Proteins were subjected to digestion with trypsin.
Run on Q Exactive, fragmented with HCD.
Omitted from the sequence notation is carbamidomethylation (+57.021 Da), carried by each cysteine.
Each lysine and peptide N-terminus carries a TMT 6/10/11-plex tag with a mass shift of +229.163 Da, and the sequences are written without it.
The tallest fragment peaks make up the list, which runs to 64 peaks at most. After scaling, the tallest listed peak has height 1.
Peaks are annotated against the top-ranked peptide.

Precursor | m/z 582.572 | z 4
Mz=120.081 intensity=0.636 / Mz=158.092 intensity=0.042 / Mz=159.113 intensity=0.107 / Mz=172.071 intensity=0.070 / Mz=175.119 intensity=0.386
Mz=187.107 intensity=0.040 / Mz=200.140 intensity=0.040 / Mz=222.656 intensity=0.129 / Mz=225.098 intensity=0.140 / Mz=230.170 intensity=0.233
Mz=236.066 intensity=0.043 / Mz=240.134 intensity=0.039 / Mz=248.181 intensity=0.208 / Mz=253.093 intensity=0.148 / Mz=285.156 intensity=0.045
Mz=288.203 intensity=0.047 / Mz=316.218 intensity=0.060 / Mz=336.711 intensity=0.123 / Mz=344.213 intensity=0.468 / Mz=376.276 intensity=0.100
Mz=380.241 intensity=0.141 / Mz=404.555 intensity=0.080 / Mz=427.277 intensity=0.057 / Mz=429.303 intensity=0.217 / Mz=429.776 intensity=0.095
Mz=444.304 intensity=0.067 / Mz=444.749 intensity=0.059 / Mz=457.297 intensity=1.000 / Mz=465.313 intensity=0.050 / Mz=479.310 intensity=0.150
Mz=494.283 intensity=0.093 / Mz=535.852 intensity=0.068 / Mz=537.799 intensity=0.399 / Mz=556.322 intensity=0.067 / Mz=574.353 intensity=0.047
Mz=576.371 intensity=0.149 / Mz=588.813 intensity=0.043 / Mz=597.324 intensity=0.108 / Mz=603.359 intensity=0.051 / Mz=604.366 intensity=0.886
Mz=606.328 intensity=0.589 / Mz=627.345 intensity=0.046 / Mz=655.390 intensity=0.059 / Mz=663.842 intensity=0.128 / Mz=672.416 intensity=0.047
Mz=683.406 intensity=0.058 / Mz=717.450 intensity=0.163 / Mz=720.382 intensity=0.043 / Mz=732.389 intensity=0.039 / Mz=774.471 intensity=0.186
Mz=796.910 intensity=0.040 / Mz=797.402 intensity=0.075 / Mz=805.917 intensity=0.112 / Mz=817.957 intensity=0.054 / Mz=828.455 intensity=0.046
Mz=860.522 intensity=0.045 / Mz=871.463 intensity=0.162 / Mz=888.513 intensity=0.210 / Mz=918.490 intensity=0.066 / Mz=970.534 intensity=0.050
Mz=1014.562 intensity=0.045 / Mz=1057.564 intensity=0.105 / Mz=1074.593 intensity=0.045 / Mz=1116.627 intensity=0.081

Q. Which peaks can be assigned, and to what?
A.
mz,ion
175.12,y1 +R
444.30,y3 +LR
222.66,y3++
672.42,y5 +VE
336.71,y5++
444.75,y7++ +SE
494.28,y8++ +V
1074.59,y9 +S
537.80,y9++
606.33,y10++ +H
404.56,y10+++
663.84,y11++ +D
805.92,y14++ +GNL
344.21,b1 +N
457.30,b2 +L
604.37,b3 +F
717.45,b4 +I
774.47,b5 +G
888.51,b6 +N
1116.63,b8 +LD
627.35,b9++ +H
158.09,y1-NH3
427.28,y3-NH3
556.32,y4-NH3
655.39,y5-NH3
871.46,y7-NH3
970.53,y8-NH3
1057.56,y9-NH3
597.32,y10-H2O++
796.91,y14-H2O++
797.40,y14-NH3++
316.22,a1
429.30,a2
576.37,a3
860.52,a6
159.11,int SV-CO
172.07,int GN
187.11,int SV
225.10,int HS
253.09,int DH
285.16,int IGN
120.08,imm(F)
230.17,tag ion

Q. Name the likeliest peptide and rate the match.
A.
#1 NLFIGNLDHSVSEVELRR, 99%